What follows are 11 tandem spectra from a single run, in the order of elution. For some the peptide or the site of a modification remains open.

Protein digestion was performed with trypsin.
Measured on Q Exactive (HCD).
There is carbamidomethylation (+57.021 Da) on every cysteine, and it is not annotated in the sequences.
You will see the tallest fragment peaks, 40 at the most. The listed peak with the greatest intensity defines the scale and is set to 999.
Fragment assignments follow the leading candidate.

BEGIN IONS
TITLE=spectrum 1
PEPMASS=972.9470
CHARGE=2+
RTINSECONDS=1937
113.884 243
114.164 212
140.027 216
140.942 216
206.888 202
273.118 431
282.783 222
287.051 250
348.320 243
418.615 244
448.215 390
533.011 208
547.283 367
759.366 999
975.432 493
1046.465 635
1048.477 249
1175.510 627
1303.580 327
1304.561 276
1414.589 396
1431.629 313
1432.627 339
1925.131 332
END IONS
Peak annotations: {"273.118": "int. SGQ", "448.215": "y4+", "547.283": "y5+", "759.366": "y7+", "975.432": "y9+", "1046.465": "y10+", "1175.510": "y11+", "1303.580": "y12+", "1414.589": "y13-NH3+", "1431.629": "y13+", "1432.627": "y13+ isotope"}
Possible identities: {"AASGQVQQEASEPDVSEGR": "strong"}
Theoretical neutral mass: 1943.8821 Da; Mass error: -1.4 ppm

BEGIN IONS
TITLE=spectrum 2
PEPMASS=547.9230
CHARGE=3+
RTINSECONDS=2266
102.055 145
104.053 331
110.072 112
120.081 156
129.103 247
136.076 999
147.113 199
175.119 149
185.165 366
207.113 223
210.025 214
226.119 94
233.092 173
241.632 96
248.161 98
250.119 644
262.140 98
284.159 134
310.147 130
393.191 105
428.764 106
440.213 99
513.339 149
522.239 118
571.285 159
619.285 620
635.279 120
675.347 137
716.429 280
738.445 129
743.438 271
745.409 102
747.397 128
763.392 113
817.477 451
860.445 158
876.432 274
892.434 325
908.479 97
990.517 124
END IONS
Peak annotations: {"102.055": "immonium E", "104.053": "immonium M", "175.119": "y1+", "241.632": "b4++", "310.147": "y5++", "393.191": "y3+", "522.239": "y4+", "619.285": "y5+", "747.397": "b7+", "876.432": "b8+"}
Possible identities: {"MPRPPPAEM(+15.99)PESMR": "moderate", "M(+15.99)PRPPPAEMPESMR": "very weak"}
Too few site-determining ions to place the modification firmly.

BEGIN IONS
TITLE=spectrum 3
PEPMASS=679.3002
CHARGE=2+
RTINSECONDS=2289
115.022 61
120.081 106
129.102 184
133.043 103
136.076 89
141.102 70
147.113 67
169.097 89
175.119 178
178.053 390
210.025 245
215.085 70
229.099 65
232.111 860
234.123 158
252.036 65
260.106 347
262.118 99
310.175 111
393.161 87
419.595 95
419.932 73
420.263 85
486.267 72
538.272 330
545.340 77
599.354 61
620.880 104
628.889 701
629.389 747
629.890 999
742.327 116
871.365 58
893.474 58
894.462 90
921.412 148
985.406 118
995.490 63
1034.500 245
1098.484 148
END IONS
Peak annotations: {"129.102": "y1-H2O+", "133.043": "a1+", "136.076": "immonium Y", "147.113": "y1+", "232.111": "a2+", "260.106": "b2+", "310.175": "y2+", "538.272": "y4+", "742.327": "y6+", "871.365": "y7+", "921.412": "y8-CH4SO+", "985.406": "y8+", "1034.500": "y9-CH4SO+", "1098.484": "y9+"}
Possible identities: {"CVLNEGM(+15.99)PMYK": "very strong"}
Theoretical neutral mass: 1356.5876 Da; Mass error: -1.3 ppm

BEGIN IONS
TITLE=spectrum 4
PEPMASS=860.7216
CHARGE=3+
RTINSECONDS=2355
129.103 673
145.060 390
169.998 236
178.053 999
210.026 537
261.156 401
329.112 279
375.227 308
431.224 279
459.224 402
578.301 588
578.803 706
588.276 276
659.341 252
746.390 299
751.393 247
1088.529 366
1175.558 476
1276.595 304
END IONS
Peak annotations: {"129.103": "y1-H2O+", "145.060": "b2+", "329.112": "b4-NH3+", "375.227": "y3+", "431.224": "a5+", "459.224": "b5+", "588.276": "y10++", "659.341": "y5+", "746.390": "y6+", "1088.529": "y9+", "1175.558": "y10+", "1276.595": "y11+"}
Possible identities: {"SGSNLEDTGQNNSTSNDLSFHVEK": "strong"}
Theoretical neutral mass: 2579.1372 Da; Mass error: +2.2 ppm

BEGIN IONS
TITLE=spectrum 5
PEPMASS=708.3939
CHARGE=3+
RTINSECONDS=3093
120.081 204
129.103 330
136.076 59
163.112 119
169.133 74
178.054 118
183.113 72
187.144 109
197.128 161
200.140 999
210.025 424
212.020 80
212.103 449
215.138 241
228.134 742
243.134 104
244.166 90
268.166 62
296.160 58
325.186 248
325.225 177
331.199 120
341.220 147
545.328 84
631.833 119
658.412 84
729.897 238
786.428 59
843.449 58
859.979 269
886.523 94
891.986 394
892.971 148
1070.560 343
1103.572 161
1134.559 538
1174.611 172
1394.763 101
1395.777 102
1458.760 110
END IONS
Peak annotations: {"136.076": "immonium Y", "169.133": "int. PV-CO", "197.128": "int. PV", "200.140": "a2+", "212.103": "int. PN", "228.134": "b2+", "268.166": "int. PGL", "325.186": "int. IPN", "325.225": "int. PVK", "341.220": "b3+", "631.833": "y11++", "729.897": "y13++", "786.428": "y14++", "843.449": "y15++", "859.979": "y16-CH4SO++", "891.986": "y16++", "1070.560": "y10-CH4SO+", "1134.559": "y10+", "1458.760": "y13+"}
Possible identities: {"NIIPNLPVKPGLEGYVM(+15.99)PR": "strong"}
Theoretical neutral mass: 2122.1609 Da; Mass error: -0.5 ppm
Probable second peptide in the scan: ELAGCDLLTISPK, 2+, precursor 708.87. Ions: b2+ 243.134, y2+ 244.166, y3+ 331.199, y5+ 545.328, y6+ 658.412, y8+ 886.523, y10+ 1103.572, y11+ 1174.611

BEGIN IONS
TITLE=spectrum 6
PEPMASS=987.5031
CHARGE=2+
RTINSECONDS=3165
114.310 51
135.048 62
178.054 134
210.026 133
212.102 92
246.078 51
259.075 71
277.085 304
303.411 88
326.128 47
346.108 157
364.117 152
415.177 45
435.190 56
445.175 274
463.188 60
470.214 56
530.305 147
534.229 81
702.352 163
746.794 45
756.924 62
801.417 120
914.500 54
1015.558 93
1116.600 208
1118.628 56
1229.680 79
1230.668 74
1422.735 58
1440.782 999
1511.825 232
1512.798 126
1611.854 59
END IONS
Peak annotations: {"212.102": "int. PN", "259.075": "b2-H2O+", "277.085": "b2+", "346.108": "b3-H2O+", "364.117": "b3+", "435.190": "a4+", "445.175": "b4-H2O+", "463.188": "b4+", "530.305": "y5+", "534.229": "b5+", "702.352": "y7+", "801.417": "y8+", "914.500": "y9+", "1015.558": "y10+", "1116.600": "y11+", "1229.680": "y12+", "1440.782": "y14+", "1511.825": "y15+"}
Possible identities: {"M(+15.99)ESVAPNLTTLVGDQVGAR": "very strong"}
Theoretical neutral mass: 1972.9888 Da; Mass error: +1.4 ppm

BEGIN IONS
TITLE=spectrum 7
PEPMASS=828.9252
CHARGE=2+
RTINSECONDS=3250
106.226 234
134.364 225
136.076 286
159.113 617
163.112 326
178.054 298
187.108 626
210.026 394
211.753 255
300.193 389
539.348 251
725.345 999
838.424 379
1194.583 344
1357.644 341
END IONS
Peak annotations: {"136.076": "immonium Y", "159.113": "a2+", "187.108": "b2+", "300.193": "b3+", "725.345": "y7+", "838.424": "y8+", "1194.583": "y11+", "1357.644": "y12+"}
Possible identities: {"SVIYENLIGASEFSK": "strong"}
Theoretical neutral mass: 1655.8407 Da; Mass error: -2.9 ppm

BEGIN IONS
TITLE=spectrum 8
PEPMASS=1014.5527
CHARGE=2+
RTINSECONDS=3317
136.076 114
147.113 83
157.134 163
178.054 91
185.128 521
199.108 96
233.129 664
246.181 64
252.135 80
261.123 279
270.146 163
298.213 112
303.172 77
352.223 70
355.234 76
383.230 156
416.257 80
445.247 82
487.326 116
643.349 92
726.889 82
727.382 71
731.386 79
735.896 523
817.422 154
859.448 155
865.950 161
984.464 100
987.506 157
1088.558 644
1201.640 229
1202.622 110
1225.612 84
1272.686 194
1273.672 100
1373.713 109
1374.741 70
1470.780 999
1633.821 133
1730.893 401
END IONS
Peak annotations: {"136.076": "immonium Y", "147.113": "y1+", "157.134": "a2+", "185.128": "b2+", "199.108": "int. PT", "233.129": "int. PY-CO", "246.181": "y2+", "252.135": "int. PTA-H2O", "261.123": "int. PY", "270.146": "int. PTA", "298.213": "b3+", "383.230": "int. PTAI", "487.326": "y4+", "726.889": "y13-H2O++", "727.382": "y13-NH3++", "731.386": "y6+", "735.896": "y13++", "817.422": "y14++", "859.448": "y7+", "865.950": "y15++", "987.506": "y8+", "1088.558": "y9+", "1201.640": "y10+", "1272.686": "y11+", "1373.713": "y12+", "1470.780": "y13+", "1633.821": "y14+", "1730.893": "y15+"}
Possible identities: {"ALLPYPTAITQQEDQLVK": "very strong"}
Theoretical neutral mass: 2027.0939 Da; Mass error: -1.5 ppm

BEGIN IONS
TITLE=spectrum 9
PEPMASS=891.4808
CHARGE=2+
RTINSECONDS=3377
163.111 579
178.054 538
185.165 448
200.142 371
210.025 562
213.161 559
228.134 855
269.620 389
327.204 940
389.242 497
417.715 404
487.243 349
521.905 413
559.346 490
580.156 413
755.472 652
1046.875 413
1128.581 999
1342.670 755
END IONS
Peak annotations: {"185.165": "a2+", "200.142": "int. LN-CO", "213.161": "b2+", "228.134": "int. LN", "327.204": "b3+", "389.242": "y3+", "559.346": "y5+", "755.472": "y7+", "1128.581": "y10+", "1342.670": "y12+"}
Possible identities: {"VLNLDVDEEPVGILEK": "strong"}
Theoretical neutral mass: 1780.9458 Da; Mass error: +0.7 ppm

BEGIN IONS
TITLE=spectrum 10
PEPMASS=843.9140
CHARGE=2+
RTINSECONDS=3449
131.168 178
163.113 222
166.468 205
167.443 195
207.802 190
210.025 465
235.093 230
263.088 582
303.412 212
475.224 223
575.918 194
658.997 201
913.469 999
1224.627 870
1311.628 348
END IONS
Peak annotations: {"235.093": "a2+", "263.088": "b2+", "475.224": "y4+", "913.469": "y8+", "1224.627": "y11+"}
Possible identities: {"MMLSPDVPLLDGNER": "strong"}
Theoretical neutral mass: 1685.8117 Da; Mass error: +1.0 ppm

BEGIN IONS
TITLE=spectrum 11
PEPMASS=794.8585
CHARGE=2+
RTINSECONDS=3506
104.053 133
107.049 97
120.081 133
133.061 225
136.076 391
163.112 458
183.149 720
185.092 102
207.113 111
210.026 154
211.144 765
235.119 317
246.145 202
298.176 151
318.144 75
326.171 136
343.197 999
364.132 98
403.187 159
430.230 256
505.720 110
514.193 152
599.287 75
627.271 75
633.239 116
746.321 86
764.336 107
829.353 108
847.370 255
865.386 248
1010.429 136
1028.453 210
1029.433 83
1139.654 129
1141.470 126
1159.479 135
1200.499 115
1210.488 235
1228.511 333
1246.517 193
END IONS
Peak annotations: {"104.053": "immonium M", "133.061": "y1+", "136.076": "immonium Y", "183.149": "int. PL-CO", "185.092": "int. SP", "211.144": "int. PL", "235.119": "b2+", "246.145": "y2+", "298.176": "int. SPL", "326.171": "y3-NH3+", "343.197": "y3+", "403.187": "b3-H2O+", "430.230": "y4+", "505.720": "b8-H2O++", "514.193": "int. PWDD", "633.239": "b5-H2O+", "746.321": "b6-H2O+", "764.336": "b6+", "847.370": "b7-H2O+", "865.386": "b7+", "1010.429": "b8-H2O+", "1028.453": "b8+", "1141.470": "b9-H2O+", "1159.479": "b9+", "1228.511": "b10-H2O+", "1246.517": "b10+"}
Possible identities: {"HPWDDITYMSPLN": "very strong"}
Theoretical neutral mass: 1587.7028 Da; Mass error: -0.2 ppm